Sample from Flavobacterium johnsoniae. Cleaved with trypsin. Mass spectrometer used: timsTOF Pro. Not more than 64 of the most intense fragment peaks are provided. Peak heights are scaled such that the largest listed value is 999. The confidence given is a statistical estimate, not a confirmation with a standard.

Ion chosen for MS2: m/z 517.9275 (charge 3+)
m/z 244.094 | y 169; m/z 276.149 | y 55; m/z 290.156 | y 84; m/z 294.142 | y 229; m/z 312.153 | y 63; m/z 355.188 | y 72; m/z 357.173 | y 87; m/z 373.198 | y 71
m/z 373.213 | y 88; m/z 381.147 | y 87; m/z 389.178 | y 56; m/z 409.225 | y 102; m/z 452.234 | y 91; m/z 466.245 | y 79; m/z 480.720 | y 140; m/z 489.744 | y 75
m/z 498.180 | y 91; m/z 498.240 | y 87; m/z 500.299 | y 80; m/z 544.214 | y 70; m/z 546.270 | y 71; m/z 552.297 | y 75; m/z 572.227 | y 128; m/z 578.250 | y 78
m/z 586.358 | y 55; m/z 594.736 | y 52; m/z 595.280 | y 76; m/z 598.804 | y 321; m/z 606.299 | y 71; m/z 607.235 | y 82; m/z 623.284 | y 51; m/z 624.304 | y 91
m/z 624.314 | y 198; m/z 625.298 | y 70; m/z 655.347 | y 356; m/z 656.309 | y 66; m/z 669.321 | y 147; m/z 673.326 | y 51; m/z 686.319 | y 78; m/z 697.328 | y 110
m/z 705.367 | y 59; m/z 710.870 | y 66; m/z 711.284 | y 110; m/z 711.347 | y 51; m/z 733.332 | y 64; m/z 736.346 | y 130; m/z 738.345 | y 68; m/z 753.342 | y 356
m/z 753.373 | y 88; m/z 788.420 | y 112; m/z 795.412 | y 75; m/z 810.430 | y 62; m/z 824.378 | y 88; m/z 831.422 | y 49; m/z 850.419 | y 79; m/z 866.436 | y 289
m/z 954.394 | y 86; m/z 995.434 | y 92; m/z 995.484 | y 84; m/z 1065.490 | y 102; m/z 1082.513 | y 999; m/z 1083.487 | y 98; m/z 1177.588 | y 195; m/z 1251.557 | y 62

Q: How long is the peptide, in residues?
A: It contains 13 residues.

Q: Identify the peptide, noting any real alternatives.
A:
#1 DQILSELENHPEK - 99%

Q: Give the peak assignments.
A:
244.094 → b2
357.173 → b3
373.213 → y3
498.240 → y8++
606.299 → y5-H2O
624.314 → y5
669.321 → b6-NH3
753.342 → y6
866.436 → y7
995.484 → y8
1065.490 → y9-NH3
1082.513 → y9
1177.588 → y10-H2O

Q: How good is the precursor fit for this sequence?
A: Error in ppm: +1.9 (calculated m/z 517.9265).

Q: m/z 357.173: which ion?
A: The ion observed at m/z 357.173 is b3. It represents the first 3 residues (DQI), charge 1+.

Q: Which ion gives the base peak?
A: The identity of the m/z 1082.513 peak is y9: the last 9 residues (SELENHPEK), charge 1+.

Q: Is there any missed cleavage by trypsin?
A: The peptide contains none.